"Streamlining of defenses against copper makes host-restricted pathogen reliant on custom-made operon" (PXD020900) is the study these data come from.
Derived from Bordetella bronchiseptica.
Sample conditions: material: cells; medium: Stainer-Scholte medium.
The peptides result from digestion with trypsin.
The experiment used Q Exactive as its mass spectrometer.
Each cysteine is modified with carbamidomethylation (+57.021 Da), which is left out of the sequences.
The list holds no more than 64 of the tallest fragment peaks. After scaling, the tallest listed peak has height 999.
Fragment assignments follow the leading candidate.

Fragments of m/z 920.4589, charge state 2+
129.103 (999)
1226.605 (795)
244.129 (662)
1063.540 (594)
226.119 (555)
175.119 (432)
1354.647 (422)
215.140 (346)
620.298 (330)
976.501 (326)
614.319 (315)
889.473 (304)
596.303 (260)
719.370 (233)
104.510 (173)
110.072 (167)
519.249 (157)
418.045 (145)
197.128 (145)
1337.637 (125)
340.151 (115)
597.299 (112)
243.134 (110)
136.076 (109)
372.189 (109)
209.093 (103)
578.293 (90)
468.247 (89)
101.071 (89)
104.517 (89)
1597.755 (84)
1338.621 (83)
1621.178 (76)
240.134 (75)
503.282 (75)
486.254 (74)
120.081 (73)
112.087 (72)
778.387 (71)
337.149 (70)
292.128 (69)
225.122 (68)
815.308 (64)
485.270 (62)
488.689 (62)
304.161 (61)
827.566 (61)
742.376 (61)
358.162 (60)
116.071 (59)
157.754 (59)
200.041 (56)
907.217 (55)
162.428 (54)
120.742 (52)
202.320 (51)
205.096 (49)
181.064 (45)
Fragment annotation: 101.071 immonium Q, 112.087 immonium R-NH3, 136.076 immonium Y, 175.119 y1+, 215.140 a2+, 225.122 b2-H2O+, 243.134 b2+, 244.129 internal-DK, 292.128 internal-QY, 304.161 y2+, 340.151 b3-H2O+, 358.162 b3+, 372.189 internal-DKQ, 468.247 b4-H2O+, 485.270 internal-IDKQ, 486.254 b4+, 519.249 y4+, 596.303 b5-H2O+, 597.299 b5-NH3+, 614.319 b5+, 620.298 y5+, 719.370 y6+, 889.473 y8+, 976.501 y9+, 1063.540 y10+, 1226.605 y11+, 1337.637 y12-NH3+, 1354.647 y12+, 1597.755 y14+
Best match: EIDKQYSSGLVTSQER (99%)
Molecular formula: C77H126N22O30
Error: +1.2 ppm
Explained intensity: 64%
Bonds covered: 12 of 15
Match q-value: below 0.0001
Source protein: DNA-directed RNA polymerase subunit beta' (rpoC, Q7WRD8)
Taxon: Bordetella bronchiseptica
Measured neutral mass: 1838.903 Da
Order not shown by the fragments: E1-I2, G9-L10, S13-Q14